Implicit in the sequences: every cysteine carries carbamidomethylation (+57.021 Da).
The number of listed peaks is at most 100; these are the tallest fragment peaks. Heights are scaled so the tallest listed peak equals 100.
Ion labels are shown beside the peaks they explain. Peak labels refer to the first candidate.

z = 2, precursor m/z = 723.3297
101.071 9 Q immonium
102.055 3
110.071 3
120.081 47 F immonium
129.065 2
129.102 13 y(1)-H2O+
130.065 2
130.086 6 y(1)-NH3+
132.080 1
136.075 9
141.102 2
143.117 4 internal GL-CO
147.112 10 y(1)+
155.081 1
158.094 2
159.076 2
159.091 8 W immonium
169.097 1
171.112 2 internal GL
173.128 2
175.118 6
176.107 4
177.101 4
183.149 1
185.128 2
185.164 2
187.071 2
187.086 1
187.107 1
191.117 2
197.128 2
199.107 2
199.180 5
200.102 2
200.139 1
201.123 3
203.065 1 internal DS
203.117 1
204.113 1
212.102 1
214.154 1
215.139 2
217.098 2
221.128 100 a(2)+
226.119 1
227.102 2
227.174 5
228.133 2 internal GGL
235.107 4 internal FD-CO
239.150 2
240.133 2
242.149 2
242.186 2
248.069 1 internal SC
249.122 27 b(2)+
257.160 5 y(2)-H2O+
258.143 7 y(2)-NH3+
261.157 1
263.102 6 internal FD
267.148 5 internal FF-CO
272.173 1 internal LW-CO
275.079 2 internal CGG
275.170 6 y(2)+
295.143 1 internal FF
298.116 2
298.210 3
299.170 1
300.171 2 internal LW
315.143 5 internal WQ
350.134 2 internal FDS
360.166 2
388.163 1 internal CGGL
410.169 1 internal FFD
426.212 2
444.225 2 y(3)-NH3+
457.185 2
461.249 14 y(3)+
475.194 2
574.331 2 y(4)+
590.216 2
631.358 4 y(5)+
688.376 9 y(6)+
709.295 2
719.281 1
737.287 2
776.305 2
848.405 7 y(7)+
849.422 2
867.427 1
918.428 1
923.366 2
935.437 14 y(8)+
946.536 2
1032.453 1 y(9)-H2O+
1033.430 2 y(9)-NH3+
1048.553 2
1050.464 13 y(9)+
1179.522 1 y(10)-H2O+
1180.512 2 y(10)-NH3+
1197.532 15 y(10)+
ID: TFFDSCGGLWQK
Probability: 99%
Mods: only the fixed ones
Backbone bonds with an ion: 10 of 11
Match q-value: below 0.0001
Protein: Flavodoxin-like domain-containing protein (PTTT1_LOCUS22711, A0A8J9S922)
Organism: Phaeodactylum tricornutum
Observed mass: 1444.645 Da

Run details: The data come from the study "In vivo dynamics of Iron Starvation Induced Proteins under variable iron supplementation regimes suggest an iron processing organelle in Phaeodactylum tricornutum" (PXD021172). Organism: Phaeodactylum tricornutum. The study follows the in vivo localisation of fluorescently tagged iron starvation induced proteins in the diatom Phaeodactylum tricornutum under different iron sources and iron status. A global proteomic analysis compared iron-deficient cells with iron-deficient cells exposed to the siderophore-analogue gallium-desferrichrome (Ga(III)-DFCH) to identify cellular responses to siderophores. Sample details: material: cells. The proteins were cleaved with trypsin. Instrument | Q Exactive Plus.